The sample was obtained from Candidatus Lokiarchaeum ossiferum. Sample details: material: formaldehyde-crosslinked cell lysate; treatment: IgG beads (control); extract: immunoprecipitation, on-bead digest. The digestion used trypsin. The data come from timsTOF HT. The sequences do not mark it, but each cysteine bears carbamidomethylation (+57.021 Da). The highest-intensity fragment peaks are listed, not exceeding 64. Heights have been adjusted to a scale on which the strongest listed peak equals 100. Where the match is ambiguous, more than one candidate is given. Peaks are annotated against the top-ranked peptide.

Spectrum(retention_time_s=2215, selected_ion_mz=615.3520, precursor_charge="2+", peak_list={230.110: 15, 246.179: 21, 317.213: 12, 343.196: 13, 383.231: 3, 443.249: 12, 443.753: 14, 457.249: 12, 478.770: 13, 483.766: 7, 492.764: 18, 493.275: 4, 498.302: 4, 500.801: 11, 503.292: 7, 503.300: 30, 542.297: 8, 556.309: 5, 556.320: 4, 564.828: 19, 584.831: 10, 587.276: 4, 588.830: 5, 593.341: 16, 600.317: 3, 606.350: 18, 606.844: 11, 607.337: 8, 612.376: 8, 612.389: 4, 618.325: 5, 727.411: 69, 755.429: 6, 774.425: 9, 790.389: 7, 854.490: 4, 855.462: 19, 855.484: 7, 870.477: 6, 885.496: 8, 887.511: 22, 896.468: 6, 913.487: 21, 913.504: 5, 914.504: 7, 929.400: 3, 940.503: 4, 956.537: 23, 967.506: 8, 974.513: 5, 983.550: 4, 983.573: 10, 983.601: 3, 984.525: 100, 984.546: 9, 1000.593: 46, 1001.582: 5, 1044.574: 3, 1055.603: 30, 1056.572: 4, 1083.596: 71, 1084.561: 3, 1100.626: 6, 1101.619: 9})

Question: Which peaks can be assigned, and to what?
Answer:
mz,ion
246.179,y2 +VK
317.213,y3 +A
503.300,y4 +W
618.325,y5 +D
774.425,y6 +R
887.511,y7 +I
1000.593,y8 +L
500.801,y8(2+)
564.828,y9(2+) +Q
230.110,b2 +TQ
343.196,b3 +L
612.376,b5 +IR
727.411,b6 +D
913.487,b7 +W
457.249,b7(2+)
984.525,b8 +A
492.764,b8(2+)
1083.596,b9 +V
542.297,b9(2+)
600.317,y5-H2O
870.477,y7-NH3
983.573,y8-NH3
556.320,y9-NH3(2+)
896.468,b7-NH3
967.506,b8-NH3
483.766,b8-H2O(2+)
885.496,a7
1055.603,a9
606.350,prec-H2O(2+)
606.844,prec-NH3(2+)
498.302,int(LIRD)

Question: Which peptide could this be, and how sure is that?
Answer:
- TQLIRDWAVK, secure, 99%